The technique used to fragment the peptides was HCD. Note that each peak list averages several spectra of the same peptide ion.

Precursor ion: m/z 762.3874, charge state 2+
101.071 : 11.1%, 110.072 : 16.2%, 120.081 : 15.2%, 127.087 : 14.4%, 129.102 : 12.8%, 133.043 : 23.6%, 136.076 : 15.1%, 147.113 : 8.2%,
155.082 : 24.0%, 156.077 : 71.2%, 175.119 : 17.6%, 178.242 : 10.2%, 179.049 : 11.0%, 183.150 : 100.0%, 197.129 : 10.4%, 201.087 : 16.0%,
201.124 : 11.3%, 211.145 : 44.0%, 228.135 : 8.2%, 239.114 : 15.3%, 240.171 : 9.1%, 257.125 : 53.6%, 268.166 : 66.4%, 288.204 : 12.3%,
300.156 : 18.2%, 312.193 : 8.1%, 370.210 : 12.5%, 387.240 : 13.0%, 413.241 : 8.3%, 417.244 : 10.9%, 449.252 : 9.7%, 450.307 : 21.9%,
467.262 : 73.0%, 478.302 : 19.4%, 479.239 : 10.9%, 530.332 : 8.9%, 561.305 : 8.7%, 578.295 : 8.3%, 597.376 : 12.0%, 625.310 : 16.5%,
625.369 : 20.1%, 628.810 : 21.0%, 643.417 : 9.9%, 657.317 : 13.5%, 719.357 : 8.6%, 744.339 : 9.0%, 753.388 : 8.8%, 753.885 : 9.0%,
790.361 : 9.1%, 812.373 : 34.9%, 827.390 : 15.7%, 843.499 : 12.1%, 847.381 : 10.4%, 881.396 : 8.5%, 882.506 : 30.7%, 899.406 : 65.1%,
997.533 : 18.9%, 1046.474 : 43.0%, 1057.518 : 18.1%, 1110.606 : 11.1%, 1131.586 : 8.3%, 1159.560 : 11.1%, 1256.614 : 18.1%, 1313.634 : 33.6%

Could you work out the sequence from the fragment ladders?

Taking the precursor at m/z 762.3874 with its charge of 2+, we get a neutral mass of 1522.760 Da.

y-ion series, C-terminus onward, starting at 19.018 (water plus a proton):
y1 156.077: +137.059 = H
y2 257.125: +101.048 = T
y3 370.210: +113.085 = L/I
y4 467.262: +97.052 = P
y 812.373: +345.111 = a gap, not read here
y 899.406: +87.033 = S
y 1046.474: +147.068 = F
y 1159.560: +113.086 = L/I
y 1256.614: +97.054 = P
y 1313.634: +57.020 = G
Delta (MH+ - last y): 210.13 = perhaps L/I + P (order unknown)

b ladder from the N-terminus, baseline proton = 1.007:
b2 211.145: +210.138 = perhaps L/I + P (order unknown)
b3 268.166: +57.021 = G
b5 478.302: +210.136 = perhaps L/I + P (order unknown)
b6 625.369: +147.067 = F
b 1057.518: +432.149 = a gap, not read here

The steps fix (210.138 Da)GPLFS(345.111 Da)PLTH, where a mass stands for residues that they leave open. Read L as L or I.

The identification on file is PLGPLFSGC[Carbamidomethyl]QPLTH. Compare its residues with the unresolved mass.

210.138 = PL (calculated 210.137)
345.111 = GC[Carbamidomethyl]Q (calculated 345.111)
The peptide's calculated mass is 1522.760 Da.

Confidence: confident
Fragment annotation: 183.15 is a2 | 467.26 is y4 | 156.08 is y1 | 268.17 is b3 | 899.41 is y8 | 257.13 is y2 | 211.15 is b2 | 1046.47 is y9 | 812.37 is y7 | 1313.63 is y12 | 155.08 is internal GP | 133.04 is immonium C(cam) | 450.31 is a5 | 628.81 is y11++ | 625.37 is b6 | 478.30 is b5 | 1256.61 is y11 | 1057.52 is b10 | 110.07 is immonium H | 239.11 is y2-H2O | 120.08 is immonium F | 127.09 is internal GP-CO | 657.32 is y12++ | 370.21 is y3 | 597.38 is a6 | 1159.56 is y10 | 101.07 is immonium Q | 449.25 is y4-H2O | 240.17 is a3 | 753.89 is precursor-H2O++ isotope | 753.39 is precursor-H2O++ | 881.40 is y8-H2O | 578.30 is y5-NH3 | 312.19 is internal PLT